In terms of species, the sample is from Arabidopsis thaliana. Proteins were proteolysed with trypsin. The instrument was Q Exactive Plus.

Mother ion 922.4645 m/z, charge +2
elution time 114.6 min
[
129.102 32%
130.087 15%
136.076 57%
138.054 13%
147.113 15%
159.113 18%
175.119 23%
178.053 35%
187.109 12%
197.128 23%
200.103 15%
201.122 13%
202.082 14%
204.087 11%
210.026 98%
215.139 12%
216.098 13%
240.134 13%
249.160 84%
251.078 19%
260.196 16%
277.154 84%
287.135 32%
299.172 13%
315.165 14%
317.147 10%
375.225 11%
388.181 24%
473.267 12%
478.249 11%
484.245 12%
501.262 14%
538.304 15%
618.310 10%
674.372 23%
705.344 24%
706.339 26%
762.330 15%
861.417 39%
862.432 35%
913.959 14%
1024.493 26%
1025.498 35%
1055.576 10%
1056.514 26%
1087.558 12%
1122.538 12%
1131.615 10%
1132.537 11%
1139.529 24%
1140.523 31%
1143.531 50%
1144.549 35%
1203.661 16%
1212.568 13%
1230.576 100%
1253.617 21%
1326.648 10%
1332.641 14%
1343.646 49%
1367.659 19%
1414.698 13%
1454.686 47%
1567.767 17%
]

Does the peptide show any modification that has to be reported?
The answer is no.

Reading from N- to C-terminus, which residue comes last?
R (arginine).

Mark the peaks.
175.119 is y1; 538.304 is y4; 1056.514 is y9; 1143.531 is y10; 1230.576 is y11; 1343.646 is y12; 1414.698 is y13; 215.139 is b2; 501.262 is b5; 1212.568 is y11-H2O; 1326.648 is y12-NH3; 197.128 is b2-H2O; 484.245 is b5-NH3; 913.959 is precursor-NH3^2; 287.135 is internal TNA; 299.172 is internal NAL; 317.147 is internal TTN; 388.181 is internal TTNA; 136.076 is imm Y

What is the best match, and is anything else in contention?
LTTNALSSGTSSWSYLR
Confidence: confident
Likely interfering peptide: LYISNLDYGVSNEDIK, 2+, precursor 921.96. Ions: 147.113 is y1; 260.196 is y2; 277.154 is b2; 375.225 is y3; 618.310 is y5; 705.344 is y6; 1024.493 is y9; 1139.529 is y10